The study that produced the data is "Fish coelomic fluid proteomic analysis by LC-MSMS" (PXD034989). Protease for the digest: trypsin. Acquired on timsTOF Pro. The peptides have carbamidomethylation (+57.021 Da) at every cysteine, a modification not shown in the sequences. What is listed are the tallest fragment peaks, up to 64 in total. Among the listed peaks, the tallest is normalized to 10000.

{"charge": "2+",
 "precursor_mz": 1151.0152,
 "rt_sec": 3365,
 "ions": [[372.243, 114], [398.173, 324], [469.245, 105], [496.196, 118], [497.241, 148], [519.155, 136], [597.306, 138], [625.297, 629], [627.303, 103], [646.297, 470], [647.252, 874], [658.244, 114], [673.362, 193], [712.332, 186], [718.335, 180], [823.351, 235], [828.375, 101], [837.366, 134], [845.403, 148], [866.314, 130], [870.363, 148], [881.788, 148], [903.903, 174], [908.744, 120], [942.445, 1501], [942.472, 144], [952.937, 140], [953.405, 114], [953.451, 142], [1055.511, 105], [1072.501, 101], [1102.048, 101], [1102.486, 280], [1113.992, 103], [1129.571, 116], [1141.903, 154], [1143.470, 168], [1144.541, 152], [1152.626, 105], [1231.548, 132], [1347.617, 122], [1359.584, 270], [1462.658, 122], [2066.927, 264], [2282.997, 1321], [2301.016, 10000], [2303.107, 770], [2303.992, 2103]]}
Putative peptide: AYYVQSQDFQEPQACDVPR (99%)
Formula: C100H145N27O34S; Calculated monoisotopic mass: 2300.0168 Da; Mass error: -0.4 ppm; Cleavages seen: 9 of 18; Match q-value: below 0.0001; Precursor neutral mass: 2300.016 Da; Order taken from the database: A1-Y2, Q7-F9, Q10-E11, Q13-A14, C15-R19
Peak annotations: precursor = 2301.016, y8 = 942.445, b5 = 625.297, y5 = 646.297, b3 = 398.173, b9 = 1102.486, b11 = 1359.584, y17 = 2066.927, b6 = 712.332, b4 = 497.241, y7 = 845.403, a5 = 597.306, y4-17 = 469.245, y7-17 = 828.375